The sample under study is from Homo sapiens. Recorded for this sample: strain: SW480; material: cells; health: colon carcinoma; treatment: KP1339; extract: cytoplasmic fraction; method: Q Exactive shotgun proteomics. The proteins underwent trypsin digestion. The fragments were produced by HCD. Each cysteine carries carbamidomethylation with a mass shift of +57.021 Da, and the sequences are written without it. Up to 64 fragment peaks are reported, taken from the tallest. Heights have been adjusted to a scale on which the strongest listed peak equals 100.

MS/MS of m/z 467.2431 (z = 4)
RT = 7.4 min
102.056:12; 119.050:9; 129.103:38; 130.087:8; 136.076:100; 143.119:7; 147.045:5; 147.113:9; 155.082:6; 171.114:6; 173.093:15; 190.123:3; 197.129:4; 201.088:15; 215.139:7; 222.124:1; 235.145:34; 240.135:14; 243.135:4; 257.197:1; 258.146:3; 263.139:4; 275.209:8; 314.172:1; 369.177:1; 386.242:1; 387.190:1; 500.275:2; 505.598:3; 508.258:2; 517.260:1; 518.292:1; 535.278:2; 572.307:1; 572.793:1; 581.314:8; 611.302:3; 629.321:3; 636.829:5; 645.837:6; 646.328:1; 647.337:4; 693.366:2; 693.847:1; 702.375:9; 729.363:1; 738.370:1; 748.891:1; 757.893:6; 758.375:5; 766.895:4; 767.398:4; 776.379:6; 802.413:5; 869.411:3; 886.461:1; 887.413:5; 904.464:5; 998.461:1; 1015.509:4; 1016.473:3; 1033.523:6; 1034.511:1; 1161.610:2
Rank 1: YVAEIEKEKEENEKK (99%)
PTMs: none
Molecular formula: C81H132N20O30
Calculated mass: 1864.9418 Da
Precursor mass error: +0.8 ppm
Source protein: Proteasome subunit alpha type-7 (PSMA7, O14818)
Residues: 228-242
Order taken from the database: Y1-V2, N12-E13
Matched peaks: imm. Y (136.076) | y1-H2O (129.103) | a2 (235.145) | internal AE-CO (173.093) | internal AE (201.088) | internal EK-H2O (240.135) | imm. E (102.056) | y11(2+) (702.375) | y1 (147.113) | y2 (275.209) | y9(2+) (581.314) | y1-NH3 (130.087) | internal EI-CO (215.139) | internal VA-CO (143.119) | internal VA (171.114) | y10(2+) (645.837) | y8 (1033.523) | y12-H2O(2+) (757.893) | y6 (776.379) | y10-H2O(2+) (636.829) | y13(2+) (802.413) | y6-H2O (758.375) | y7 (904.464) | y12(2+) M+1 (767.398) | internal EI (243.135) | b2 (263.139) | y8-H2O (1015.509) | y5 (647.337) | y12(2+) (766.895) | y5-H2O (629.321) | internal EK (258.146) | y13(3+) (535.278) | y8-H2O(2+) (508.258) | internal EIEK (500.275) | y9 (1161.610) | y11-H2O(2+) (693.366) | internal EKE-H2O (369.177) | y4 (518.292) | y9-H2O(2+) (572.307) | y3-H2O (386.242) | internal AEI (314.172) | y8(2+) (517.260) | internal EKE (387.190) | y2-H2O (257.197) | y7-H2O (886.461) | y9-NH3(2+) (572.793)